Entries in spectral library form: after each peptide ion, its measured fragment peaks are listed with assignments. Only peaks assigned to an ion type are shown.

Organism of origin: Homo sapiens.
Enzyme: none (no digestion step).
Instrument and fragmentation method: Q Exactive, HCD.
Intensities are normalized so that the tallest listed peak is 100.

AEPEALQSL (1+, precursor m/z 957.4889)
70.066 29 immonium P
86.097 40 immonium L/I
101.071 12 immonium Q
132.102 9 y1
201.088 7 b2
298.140 65 b3
313.188 13 internal-ALQ
329.182 19 y3-H2O
347.192 16 y3
409.172 18 b4-H2O
411.223 42 internal-PEAL
427.180 11 b4
460.280 7 y4
498.219 51 b5
539.283 66 internal-PEALQ
583.311 14 a6
593.299 8 b6-H2O
611.304 74 b6
626.316 14 internal-PEALQS
739.364 34 b7
757.409 100 y7
Conf.: 0.99

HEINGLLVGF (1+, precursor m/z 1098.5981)
86.097 7 immonium L/I
110.072 15 immonium H
171.113 2 internal-GL
213.159 2 internal-LV
239.113 4 a2
267.109 25 b2
285.156 7 internal-ING
380.192 19 b3
383.264 2 internal-GLLV
398.240 12 internal-INGL
414.197 2 internal-EING
435.261 3 y4
466.241 2 a4
494.236 18 b4
523.260 2 a5
533.244 3 b5-H2O
534.229 4 b5-NH3
551.257 21 b5
636.349 27 a6
646.330 6 b6-H2O
647.317 9 b6-NH3
664.341 75 b6
719.409 2 y7
749.430 21 a7
759.414 6 b7-H2O
760.397 11 b7-NH3
777.424 91 b7
832.492 5 y8
848.498 19 a8
858.485 6 b8-H2O
859.469 13 b8-NH3
876.494 100 b8
916.493 3 b9-NH3
933.517 20 b9
1080.587 13 precursor-H2O
1081.577 11 precursor-NH3
Conf.: 0.99